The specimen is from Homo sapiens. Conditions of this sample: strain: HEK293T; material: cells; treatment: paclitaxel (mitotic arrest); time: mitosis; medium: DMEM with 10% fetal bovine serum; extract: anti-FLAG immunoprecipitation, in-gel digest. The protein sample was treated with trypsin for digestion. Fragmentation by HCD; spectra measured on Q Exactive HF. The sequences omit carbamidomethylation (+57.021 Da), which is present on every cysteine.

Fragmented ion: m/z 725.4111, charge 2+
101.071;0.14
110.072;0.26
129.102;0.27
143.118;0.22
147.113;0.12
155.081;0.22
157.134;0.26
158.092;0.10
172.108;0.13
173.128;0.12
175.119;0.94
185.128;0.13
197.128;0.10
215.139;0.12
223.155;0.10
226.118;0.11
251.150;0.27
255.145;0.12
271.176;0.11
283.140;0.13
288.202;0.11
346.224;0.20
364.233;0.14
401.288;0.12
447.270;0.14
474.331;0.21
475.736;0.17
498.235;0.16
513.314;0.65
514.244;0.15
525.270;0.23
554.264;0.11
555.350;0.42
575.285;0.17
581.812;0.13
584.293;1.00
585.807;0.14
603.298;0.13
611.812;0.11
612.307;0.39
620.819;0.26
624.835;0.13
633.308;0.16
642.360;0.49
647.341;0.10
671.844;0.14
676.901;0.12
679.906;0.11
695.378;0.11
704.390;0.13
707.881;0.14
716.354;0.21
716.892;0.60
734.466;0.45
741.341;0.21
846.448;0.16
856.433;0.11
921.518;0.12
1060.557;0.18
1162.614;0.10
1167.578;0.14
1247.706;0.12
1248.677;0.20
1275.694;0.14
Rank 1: ALGGCTRPHVILR (99%)
Modified residues: only the fixed ones | Precursor mass error: +2.9 ppm | Intensity explained: 35% | Cleavages seen: 6 of 12 | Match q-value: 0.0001 | Taxon: Homo sapiens
Identified fragments: 175.12 y1 +R; 288.20 y2 +L; 401.29 y3 +I; 734.47 y6 +PHV; 185.13 b2 +AL; 716.35 b7; 475.74 b9^2+ +PH; 525.27 b10^2+ +V; 1162.61 b11 +I; 581.81 b11^2+; 1275.69 b12 +L; 158.09 y1-NH3; 271.18 y2-NH3; 1248.68 y11-NH3; 624.84 y11-NH3^2+; 157.13 a2; 1247.71 a12; 716.89 parent-NH3^2+; 447.27 internal PHVI; 110.07 H immonium